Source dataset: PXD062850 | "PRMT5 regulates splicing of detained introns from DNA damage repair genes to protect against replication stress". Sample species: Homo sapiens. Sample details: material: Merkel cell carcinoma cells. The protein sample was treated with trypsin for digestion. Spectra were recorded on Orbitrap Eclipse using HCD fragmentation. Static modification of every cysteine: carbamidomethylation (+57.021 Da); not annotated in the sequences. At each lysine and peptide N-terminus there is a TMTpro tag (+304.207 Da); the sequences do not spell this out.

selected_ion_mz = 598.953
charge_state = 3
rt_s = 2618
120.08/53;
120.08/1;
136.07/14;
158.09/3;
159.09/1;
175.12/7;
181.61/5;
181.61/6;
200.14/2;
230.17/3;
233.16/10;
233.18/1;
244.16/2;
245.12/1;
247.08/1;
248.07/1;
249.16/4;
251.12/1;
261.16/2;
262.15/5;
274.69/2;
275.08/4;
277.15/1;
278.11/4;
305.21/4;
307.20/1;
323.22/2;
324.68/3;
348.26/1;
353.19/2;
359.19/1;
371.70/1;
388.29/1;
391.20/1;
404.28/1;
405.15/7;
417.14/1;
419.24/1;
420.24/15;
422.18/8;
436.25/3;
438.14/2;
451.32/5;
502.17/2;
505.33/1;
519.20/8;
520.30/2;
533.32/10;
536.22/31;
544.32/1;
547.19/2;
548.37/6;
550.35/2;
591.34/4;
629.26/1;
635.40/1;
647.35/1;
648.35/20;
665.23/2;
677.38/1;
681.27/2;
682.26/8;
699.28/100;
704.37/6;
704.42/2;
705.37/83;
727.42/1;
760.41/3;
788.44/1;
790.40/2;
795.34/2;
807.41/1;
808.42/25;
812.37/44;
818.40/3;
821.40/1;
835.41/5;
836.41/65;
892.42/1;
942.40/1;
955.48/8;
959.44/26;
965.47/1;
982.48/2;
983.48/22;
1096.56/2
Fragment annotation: 699.28 y5, 705.37 b4, 836.41 b5, 120.08 F immonium, 812.37 y6, 536.22 y4, 959.44 y7, 808.42 a5, 983.48 b6, 648.35 b3, 420.24 b1, 136.07 Y immonium, 233.16 FI-CO internal, 533.32 b2, 422.18 y3, 682.26 y5-NH3, 519.20 y4-NH3, 955.48 a6, 175.12 y1, 405.15 y3-NH3, 262.15 y2, 278.11 YN internal, 275.08 NC internal, 305.21 cleaved tag, 249.16 IY-CO internal, 158.09 y1-NH3, 818.40 b5-H2O, 261.16 FI internal, 438.14 YNC internal, 681.27 y5-H2O, 795.34 y6-NH3, 1096.56 b7, 965.47 b6-H2O, 245.12 y2-NH3, 677.38 a4, 505.33 a2, 277.15 IY internal, 248.07 CS internal, 942.40 y7-NH3, 391.20 IYN internal, 247.08 NC-CO internal
Putative peptide: DLDGMFIYNCSR (high)
Modifications: only the fixed ones
Chemical formula: C71[13C]7H120N18[15N]2O24S2
Calculated monoisotopic mass: 1793.8401 Da
Intensity explained: 86%
Bond coverage: 11 of 11
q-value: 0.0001
Source protein: ATPase MORC2 (MORC2, Q9Y6X9)
Organism: Homo sapiens
Residues the ladder does not order: none